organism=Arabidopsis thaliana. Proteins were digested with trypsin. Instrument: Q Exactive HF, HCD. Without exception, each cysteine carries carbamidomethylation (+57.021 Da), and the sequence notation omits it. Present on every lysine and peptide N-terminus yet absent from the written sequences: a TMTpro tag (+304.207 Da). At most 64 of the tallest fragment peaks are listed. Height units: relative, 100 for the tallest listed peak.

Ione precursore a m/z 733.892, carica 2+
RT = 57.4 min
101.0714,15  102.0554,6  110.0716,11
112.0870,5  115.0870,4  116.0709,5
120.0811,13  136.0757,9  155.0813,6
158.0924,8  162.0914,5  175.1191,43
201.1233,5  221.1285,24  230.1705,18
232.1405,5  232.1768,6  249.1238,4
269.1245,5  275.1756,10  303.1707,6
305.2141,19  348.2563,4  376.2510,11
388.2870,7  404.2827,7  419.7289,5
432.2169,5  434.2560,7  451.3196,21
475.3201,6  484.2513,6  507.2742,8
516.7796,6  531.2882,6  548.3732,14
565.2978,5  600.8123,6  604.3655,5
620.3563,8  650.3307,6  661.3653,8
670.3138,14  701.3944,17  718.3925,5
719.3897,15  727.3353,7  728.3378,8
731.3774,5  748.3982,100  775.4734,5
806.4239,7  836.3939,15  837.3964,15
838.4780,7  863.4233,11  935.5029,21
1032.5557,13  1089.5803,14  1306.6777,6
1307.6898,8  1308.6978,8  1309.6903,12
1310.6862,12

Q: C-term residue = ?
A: It is arginine (R).

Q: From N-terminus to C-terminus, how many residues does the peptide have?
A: Peptide length = 10 residues.

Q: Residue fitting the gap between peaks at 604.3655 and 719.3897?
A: A difference of 115.0242 is observed; it matches asparagine (N) with deamidation, residue mass 115.0269.

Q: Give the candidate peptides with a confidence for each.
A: AVEN[Deamidated]SPFLER 99%

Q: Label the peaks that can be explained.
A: 102.0554 -> immonium E | 112.0870 -> immonium R-NH3 | 120.0811 -> immonium F | 158.0924 -> y1-NH3 | 175.1191 -> y1 | 305.2141 -> tag ion | 348.2563 -> a1 | 376.2510 -> b1 | 432.2169 -> y7(2+) | 475.3201 -> b2 | 604.3655 -> b3 | 661.3653 -> y5 | 719.3897 -> b4 | 731.3774 -> y6-NH3 | 748.3982 -> y6 | 806.4239 -> b5 | 863.4233 -> y7